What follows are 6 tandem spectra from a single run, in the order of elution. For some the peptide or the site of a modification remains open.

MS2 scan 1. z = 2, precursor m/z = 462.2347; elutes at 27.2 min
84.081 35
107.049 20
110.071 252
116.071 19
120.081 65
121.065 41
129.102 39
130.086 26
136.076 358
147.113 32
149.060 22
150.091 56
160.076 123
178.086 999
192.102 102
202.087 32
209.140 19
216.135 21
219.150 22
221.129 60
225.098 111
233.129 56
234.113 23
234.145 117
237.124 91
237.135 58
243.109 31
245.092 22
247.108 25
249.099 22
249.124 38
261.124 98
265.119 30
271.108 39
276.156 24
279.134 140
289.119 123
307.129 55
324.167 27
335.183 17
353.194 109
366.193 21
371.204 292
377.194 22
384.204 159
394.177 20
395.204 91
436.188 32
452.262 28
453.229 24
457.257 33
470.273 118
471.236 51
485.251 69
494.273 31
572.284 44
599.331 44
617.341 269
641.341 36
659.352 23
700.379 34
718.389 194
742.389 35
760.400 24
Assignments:
ion	m/z
y1 +K	147.113
y2 +S	234.145
y3 +H	371.204
y4 +V	470.273
y5 +F	617.341
y6 +T	718.389
b2 +[Acetyl]-YT	307.129
y1-H2O	129.102
y1-NH3	130.086
y2-H2O	216.135
y3-H2O	353.194
y4-H2O	452.262
y5-H2O	599.331
y6-H2O	700.379
b2-H2O	289.119
b3-H2O	436.188
a1	178.086
a2	279.134
prec-H2O++	453.229
internal VH-CO	209.140
internal TF-CO	221.129
internal HS	225.098
internal VH	237.135
internal TF	249.124
internal VHS	324.167
internal FVH	384.204
internal FVHS	471.236
internal TFVH	485.251
imm(K-NH3)	84.081
imm(H)	110.071
imm(F)	120.081
imm(Y)	136.076
Possible sequences:
  [Acetyl]-YTFVHSK - probable, 85%
Formula: C44H62N10O12
Share of listed intensity explained: 76%
Precursor neutral mass: 922.455 Da

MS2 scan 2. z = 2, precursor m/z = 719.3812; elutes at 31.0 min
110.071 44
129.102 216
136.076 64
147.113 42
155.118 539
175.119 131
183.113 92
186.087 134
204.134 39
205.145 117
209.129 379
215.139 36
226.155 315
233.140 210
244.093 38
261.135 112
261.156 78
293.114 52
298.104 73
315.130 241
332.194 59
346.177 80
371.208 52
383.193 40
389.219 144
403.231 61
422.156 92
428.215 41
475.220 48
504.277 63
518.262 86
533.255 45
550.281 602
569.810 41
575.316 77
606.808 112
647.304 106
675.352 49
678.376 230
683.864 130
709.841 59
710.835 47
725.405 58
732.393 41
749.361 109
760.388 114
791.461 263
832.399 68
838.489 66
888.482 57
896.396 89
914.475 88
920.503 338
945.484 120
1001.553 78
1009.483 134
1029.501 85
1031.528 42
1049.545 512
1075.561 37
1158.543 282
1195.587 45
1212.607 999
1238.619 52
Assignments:
ion	m/z
y1 +R	175.119
y4 +PMF	550.281
y5 +K	678.376
y6 +L	791.461
y7 +E	920.503
y8 +E	1049.545
y9 +Y	1212.607
y9++	606.808
b2 +[Delta:H(2)C(2)]-AK	226.155
b3 +Y	389.219
b4 +E	518.262
b5 +E	647.304
b6 +L	760.388
b7 +K	888.482
y4-NH3	533.255
y8-H2O	1031.528
y9-NH3	1195.587
b2-NH3	209.129
b3-H2O	371.208
a6	732.393
internal YE	293.114
internal YEE	422.156
imm(Y)	136.076
Possible sequences:
  [Delta:H(2)C(2)]-AKYEELKPMFR - likely, 75%
Precursor neutral mass: 1436.748 Da

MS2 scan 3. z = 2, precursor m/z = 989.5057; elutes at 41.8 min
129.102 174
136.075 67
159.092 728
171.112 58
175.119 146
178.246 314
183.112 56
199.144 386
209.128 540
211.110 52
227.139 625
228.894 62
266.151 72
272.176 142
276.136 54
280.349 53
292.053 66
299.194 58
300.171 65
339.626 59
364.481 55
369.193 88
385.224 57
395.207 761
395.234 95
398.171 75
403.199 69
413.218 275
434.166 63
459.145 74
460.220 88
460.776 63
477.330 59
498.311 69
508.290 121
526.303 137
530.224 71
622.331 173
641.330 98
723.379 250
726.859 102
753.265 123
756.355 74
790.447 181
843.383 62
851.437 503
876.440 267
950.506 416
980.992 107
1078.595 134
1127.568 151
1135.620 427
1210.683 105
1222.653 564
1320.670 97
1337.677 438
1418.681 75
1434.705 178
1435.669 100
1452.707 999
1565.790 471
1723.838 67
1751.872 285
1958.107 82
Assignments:
ion	m/z
y1 +R	175.119
y3 +GY	395.207
y4 +L	508.290
y5 +N	622.331
y6 +T	723.379
y7 +Q	851.437
y8 +V	950.506
y9 +K	1078.595
y10 +G	1135.620
y11 +S	1222.653
y12 +D	1337.677
y13 +D	1452.707
y13++	726.859
y14 +I	1565.790
y15 +W	1751.872
y15++	876.440
b2 +[Delta:H(2)C(2)]-VT	227.139
b3 +W	413.218
b4 +I	526.303
b5 +D	641.330
b6 +D	756.355
b7 +S	843.383
b10 +GKV	1127.568
y13-H2O	1434.705
y13-NH3	1435.669
b2-H2O	209.128
a2	199.144
a3	385.224
a4	498.311
prec-NH3++	980.992
internal LG	171.112
internal WI-CO	272.176
internal WI	300.171
internal WIDD	530.224
imm(Y)	136.075
imm(W)	159.092
Possible sequences:
  [Delta:H(2)C(2)]-VTWIDDSGKVQTNLGYR - probable, 85%
Share of listed intensity explained: 80%
Precursor neutral mass: 1976.997 Da

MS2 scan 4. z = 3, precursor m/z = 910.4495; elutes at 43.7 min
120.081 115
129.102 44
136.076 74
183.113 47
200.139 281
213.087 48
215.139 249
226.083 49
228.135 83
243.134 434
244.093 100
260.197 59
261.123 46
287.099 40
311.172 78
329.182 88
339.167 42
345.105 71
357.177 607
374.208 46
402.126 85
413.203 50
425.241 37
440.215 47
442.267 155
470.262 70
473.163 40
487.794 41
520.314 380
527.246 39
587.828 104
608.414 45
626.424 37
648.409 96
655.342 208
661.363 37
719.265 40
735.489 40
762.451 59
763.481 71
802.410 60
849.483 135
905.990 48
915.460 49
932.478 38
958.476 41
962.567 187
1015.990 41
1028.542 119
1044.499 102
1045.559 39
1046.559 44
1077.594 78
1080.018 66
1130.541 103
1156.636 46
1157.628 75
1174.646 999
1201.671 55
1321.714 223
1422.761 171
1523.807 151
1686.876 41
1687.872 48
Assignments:
ion	m/z
y2 +LK	260.197
y4 +PY	520.314
y5 +K	648.409
y6 +N	762.451
y7 +S	849.483
y7++	425.241
y8 +L	962.567
y9 +D	1077.594
y10 +P	1174.646
y10++	587.828
y11 +F	1321.714
y11++	661.363
y12 +T	1422.761
y13 +T	1523.807
y14 +Y	1686.876
y16++ +ND	958.476
y17++ +N[Deamidated]	1015.990
y18++ +G	1044.499
y19++ +A	1080.018
y20++ +T	1130.541
b2 +LE	243.134
b3 +N	357.177
b4 +I	470.262
y1-H2O	129.102
y10-H2O	1156.636
y10-NH3	1157.628
b3-H2O	339.167
a2	215.139
a3	329.182
a4	442.267
internal NI-CO	200.139
internal PD	213.087
internal EN-H2O	226.083
internal NI	228.135
internal EN	244.093
internal PY	261.123
internal GN[Deamidated]N	287.099
internal N[Deamidated]ND	345.105
internal PYL	374.208
internal GN[Deamidated]ND	402.126
internal PDLS	413.203
internal PDLSN	527.246
internal PDLSNK	655.342
imm(F)	120.081
imm(Y)	136.076
y14 iso1	1687.872
Possible sequences:
  LENITAGN[Deamidated]NDYTTFPDLSNKPYLK - probable, 90%
  LENITAGNN[Deamidated]DYTTFPDLSNKPYLK - unlikely, 5%
Same sequence; the site is what is uncertain.
Formula: C122H185N29O42
Share of listed intensity explained: 87%
Precursor neutral mass: 2728.327 Da

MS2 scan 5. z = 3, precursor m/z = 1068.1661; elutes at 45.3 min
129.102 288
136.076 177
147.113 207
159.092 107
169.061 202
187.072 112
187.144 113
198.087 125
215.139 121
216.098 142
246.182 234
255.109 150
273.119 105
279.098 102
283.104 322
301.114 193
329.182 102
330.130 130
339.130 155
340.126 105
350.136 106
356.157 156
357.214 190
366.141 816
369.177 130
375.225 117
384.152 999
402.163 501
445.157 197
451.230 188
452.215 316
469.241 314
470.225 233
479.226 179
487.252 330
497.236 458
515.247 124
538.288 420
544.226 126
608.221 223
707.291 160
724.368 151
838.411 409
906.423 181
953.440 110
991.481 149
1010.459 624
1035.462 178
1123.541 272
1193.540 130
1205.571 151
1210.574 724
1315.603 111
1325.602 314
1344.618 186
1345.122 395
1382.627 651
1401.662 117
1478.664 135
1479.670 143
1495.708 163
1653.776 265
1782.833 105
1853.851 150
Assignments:
ion	m/z
y1 +K	147.113
y2 +V	246.182
y3 +E	375.225
y4 +Y	538.288
y5 +W	724.368
y6 +N	838.411
y7 +D	953.440
y8 +G	1010.459
y9 +I	1123.541
y10 +S	1210.574
y11 +N[Deamidated]	1325.602
y12 +G	1382.627
y13 +L	1495.708
y15 +GT	1653.776
y16 +E	1782.833
y17 +A	1853.851
y18++ +K	991.481
y22++	1205.571
y24++ +YD	1344.618
b2 +EG	187.072
b3 +N	301.114
b4 +T	402.163
b5 +I	515.247
y1-H2O	129.102
y3-H2O	357.214
y10-NH3	1193.540
b2-H2O	169.061
b3-H2O	283.104
b4-H2O	384.152
b5-H2O	497.236
a3	273.119
a5	487.252
internal TI-CO	187.144
internal NT-H2O	198.087
internal TI	215.139
internal NT	216.098
internal YD	279.098
internal NTI	329.182
internal AEE	330.130
internal YDA	350.136
internal DAEE	445.157
imm(Y)	136.076
imm(W)	159.092
y24++ iso1	1345.122
Possible sequences:
  EGNTIYDAEEVKAEGTLGN[Deamidated]SIGDNWYEVK - confident, 99%
Formula: C139H208N34O53
Share of listed intensity explained: 73%
Protein match: Uncharacterized protein (PI172_0346, A0AAD1F6D8)
Precursor neutral mass: 3201.476 Da

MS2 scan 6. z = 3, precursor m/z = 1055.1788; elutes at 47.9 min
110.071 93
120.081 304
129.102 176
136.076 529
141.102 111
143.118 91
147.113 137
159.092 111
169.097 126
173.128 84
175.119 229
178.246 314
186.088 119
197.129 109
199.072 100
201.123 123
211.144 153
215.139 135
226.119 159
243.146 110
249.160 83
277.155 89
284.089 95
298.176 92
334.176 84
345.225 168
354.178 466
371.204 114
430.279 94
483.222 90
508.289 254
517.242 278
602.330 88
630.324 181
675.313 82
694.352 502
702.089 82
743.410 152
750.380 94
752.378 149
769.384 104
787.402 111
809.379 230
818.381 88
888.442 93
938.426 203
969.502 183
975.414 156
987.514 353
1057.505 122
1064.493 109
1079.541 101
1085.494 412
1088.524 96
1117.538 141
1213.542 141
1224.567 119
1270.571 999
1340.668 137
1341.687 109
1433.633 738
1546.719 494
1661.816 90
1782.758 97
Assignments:
ion	m/z
y1 +R	175.119
y3 +GI	345.225
y4 +Y	508.289
y6 +GE	694.352
y7 +D	809.379
y8 +E	938.426
y9 +F	1085.494
b8	787.402
b9 +T	888.442
b10 +V	987.514
b14	1340.668
b15++ +Y	752.378
b8-H2O	769.384
b10-H2O	969.502
internal PAG	226.119
internal TVP	298.176
internal LYG	334.176
internal PAGQ	354.178
internal PAGQY	517.242
internal PAGQYI	630.324
imm(F)	120.081
imm(Y)	136.076
Possible sequences:
  GTKN[Deamidated]GNTITVPAGQYILYGEFEDGEYGIR - likely, 70%
  GTKNGN[Deamidated]TITVPAGQYILYGEFEDGEYGIR - unlikely, 15%
Same sequence; the site is what is uncertain.
Precursor neutral mass: 3162.515 Da

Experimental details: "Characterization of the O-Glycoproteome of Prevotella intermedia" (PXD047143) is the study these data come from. The biological source of the sample is Prevotella intermedia ATCC 25611 = DSM 20706. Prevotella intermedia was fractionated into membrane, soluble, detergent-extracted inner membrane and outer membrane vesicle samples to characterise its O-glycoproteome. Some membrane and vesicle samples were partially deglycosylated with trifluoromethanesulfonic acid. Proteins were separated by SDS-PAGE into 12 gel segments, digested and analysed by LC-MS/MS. Recorded for this sample: strain: ATCC 25611. The peptides result from digestion with trypsin. What were the spectra measured on? Orbitrap Fusion Lumos.